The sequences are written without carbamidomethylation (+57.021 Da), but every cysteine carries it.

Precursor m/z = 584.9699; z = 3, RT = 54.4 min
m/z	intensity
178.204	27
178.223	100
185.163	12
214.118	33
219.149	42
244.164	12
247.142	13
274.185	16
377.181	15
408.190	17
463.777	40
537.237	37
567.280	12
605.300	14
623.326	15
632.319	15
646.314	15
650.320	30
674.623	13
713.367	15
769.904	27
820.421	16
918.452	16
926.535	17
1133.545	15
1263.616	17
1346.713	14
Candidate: VNYIGTK(+114.04)NVIETCK
Assignment confidence: 90%
PTMs: a diglycine remnant of ubiquitin on K7 | Error: +0.1 ppm | Matched intensity: 24% | Backbone bonds with an ion: 6 of 13 | Species: Homo sapiens | Measured neutral mass: 1751.888 Da | Residues the ladder does not order: V1-N2, G5-V9, T12-K14
Ion assignments:
537.237 y4
214.118 b2
650.320 y5
408.190 y3
377.181 b3
632.319 y10^2+

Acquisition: Species of origin: Homo sapiens. Conditions of this sample: strain: HEK293T; material: cells; extract: K-ε-GG ubiquitin remnant peptide enrichment. Digestion of the proteins employed trypsin. Which instrument and fragmentation? Orbitrap Fusion Lumos and HCD.